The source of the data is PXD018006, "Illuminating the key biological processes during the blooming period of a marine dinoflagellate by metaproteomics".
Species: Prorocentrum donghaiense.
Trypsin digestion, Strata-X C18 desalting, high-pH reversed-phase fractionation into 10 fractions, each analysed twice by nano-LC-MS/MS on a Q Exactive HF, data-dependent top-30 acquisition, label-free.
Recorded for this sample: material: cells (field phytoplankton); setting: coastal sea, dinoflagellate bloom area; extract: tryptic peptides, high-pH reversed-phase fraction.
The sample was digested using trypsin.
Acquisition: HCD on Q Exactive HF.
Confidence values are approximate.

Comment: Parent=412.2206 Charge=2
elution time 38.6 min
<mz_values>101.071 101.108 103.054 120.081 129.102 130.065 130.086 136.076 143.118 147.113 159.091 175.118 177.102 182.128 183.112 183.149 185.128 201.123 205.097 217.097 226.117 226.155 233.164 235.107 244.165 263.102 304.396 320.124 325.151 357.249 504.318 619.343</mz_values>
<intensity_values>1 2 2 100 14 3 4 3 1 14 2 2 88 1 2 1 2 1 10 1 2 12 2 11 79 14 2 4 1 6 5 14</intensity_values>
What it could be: {"GFDFLPK": 0.99}
PTMs: none
Monoisotopic mass: 822.4276 Da
Precursor mass error: -1.1 ppm
Bonds covered: 5 of 6
Order not fixed by the main ion series: G1-F2
Peak labels:
m/z 147.113: y1
m/z 244.165: y2
m/z 357.249: y3
m/z 504.318: y4
m/z 619.343: y5
m/z 205.097: b2
m/z 320.124: b3
m/z 129.102: y1-H2O
m/z 130.086: y1-NH3
m/z 226.155: y2-H2O
m/z 177.102: a2
m/z 235.107: int(FD-CO)
m/z 263.102: int(FD)
m/z 101.108: imm. K
m/z 120.081: imm. F